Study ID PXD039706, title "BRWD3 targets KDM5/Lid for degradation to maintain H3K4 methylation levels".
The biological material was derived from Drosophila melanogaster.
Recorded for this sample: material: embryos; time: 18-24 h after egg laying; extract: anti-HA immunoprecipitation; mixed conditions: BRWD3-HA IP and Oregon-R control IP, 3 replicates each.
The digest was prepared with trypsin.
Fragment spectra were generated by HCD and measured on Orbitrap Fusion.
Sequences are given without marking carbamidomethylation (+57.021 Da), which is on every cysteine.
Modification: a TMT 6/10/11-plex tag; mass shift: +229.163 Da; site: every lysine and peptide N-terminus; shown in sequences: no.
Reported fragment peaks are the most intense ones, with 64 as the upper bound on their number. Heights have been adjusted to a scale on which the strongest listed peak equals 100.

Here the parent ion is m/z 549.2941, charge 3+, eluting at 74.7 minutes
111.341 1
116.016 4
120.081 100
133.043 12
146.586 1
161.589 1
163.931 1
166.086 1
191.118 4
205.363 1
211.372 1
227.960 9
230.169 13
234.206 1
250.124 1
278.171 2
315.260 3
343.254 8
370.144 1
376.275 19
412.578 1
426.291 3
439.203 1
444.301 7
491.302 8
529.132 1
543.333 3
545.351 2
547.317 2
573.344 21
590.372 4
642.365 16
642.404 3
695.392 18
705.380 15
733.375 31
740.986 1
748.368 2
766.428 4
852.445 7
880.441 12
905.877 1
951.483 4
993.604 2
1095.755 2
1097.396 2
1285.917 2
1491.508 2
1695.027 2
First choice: LTECFAFGDK
Conf.: 0.99
Mods: only the fixed ones | Molecular formula: C69[13C]8H118N14[15N]2O21S | Theoretical neutral mass: 1644.8587 Da | Precursor neutral mass: 1644.860 Da | Order not shown by the fragments: F7-G8
Interpreted peaks: 120.081 F immonium | 133.043 C(cam) immonium | 230.169 intact tag | 315.260 a(1) | 343.254 b(1) | 376.275 y(1) | 426.291 b(2)-18 | 444.301 b(2) | 491.302 y(2) | 545.351 a(3) | 573.344 b(3) | 695.392 y(4) | 705.380 a(4) | 733.375 b(4) | 766.428 y(5) | 852.445 a(5) | 880.441 b(5) | 951.483 b(6)